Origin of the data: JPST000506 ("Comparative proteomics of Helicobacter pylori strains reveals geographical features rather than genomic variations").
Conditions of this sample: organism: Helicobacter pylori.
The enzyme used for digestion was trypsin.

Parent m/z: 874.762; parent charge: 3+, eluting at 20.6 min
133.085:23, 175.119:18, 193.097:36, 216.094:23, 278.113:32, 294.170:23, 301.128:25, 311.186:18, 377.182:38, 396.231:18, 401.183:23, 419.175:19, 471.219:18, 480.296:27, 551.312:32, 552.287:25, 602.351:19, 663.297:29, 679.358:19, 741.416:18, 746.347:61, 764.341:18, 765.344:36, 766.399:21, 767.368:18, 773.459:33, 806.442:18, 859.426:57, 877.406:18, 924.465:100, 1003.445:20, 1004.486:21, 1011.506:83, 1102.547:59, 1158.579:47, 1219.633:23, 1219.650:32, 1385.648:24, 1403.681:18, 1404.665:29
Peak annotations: y5 at 551.312 | y7 at 766.399 | y9 at 924.465 | y10 at 1011.506 | y11 at 1158.579 | y14 at 1403.681 | b2 at 278.113 | b3 at 377.182 | b6 at 663.297 | b12 at 1219.633 | y14-H2O at 1385.648 | b7-H2O at 746.347 | b8-H2O at 859.426 | b10-NH3 at 1004.486 | b11-H2O at 1102.547 | a1 at 193.097
Putative peptide: (cam)-YGVSAQTIGSVVSSAFSGTSQASVFK, low
Precursor neutral mass: 2621.264 Da